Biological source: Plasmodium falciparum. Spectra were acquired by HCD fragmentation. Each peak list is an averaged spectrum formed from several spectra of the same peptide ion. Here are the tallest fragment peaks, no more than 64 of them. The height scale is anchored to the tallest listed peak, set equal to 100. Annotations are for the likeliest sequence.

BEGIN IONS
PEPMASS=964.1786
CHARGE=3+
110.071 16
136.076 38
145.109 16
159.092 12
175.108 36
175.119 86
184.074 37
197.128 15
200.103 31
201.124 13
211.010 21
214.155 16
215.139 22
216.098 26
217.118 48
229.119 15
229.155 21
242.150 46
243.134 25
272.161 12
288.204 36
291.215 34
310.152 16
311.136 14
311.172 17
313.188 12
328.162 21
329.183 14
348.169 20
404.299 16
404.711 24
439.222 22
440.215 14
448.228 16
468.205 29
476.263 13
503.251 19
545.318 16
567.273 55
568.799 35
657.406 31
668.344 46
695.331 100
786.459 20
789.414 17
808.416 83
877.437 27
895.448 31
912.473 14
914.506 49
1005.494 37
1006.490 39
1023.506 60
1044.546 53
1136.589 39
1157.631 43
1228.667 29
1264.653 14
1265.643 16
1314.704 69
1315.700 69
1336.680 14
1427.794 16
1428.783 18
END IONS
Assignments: y1 +R 175.119; y2 +I 288.204; y5 +LQQ 657.406; y7 +EQ 914.506; y11 1314.704; y12 +I 1427.794; b2 +(itraq4)-YC(cam) 468.205; b3 +V 567.273; b4 +Q 695.331; b5 +L 808.416; b6 +S 895.448; b7 +Q 1023.506; b8 +I 1136.589; b9 +Q 1264.653; b6-H2O 877.437; b7-H2O 1005.494; b7-NH3 1006.490; internal QA 200.103; internal LS 201.124; internal QL-CO 214.155; internal LE-CO 215.139; internal SQ 216.098; internal QL 242.150; internal LE 243.134; internal ISA 272.161; internal QLS-H2O 311.172; internal IQA 313.188; internal QAQ 328.162; internal QLS 329.183; Y immonium 136.076; intact tag 145.109; b9 M+1 1265.643; y11 M+1 1315.700; y12 M+1 1428.783
Sequence: (itraq4)-YC(cam)VQLSQIQAQISALEEQLQQIR
Probability: 0.99
Mods: an iTRAQ 4-plex tag on the N-terminus and carbamidomethylation on C2 | Elemental formula: C122[13C]3H208N35[15N]O40S | Intensity explained: 63% | Bond coverage: 14 of 22 | Stretches of unproven order: Y1-C2, A10-Q11, S13-E16, E17-Q18, L19-Q21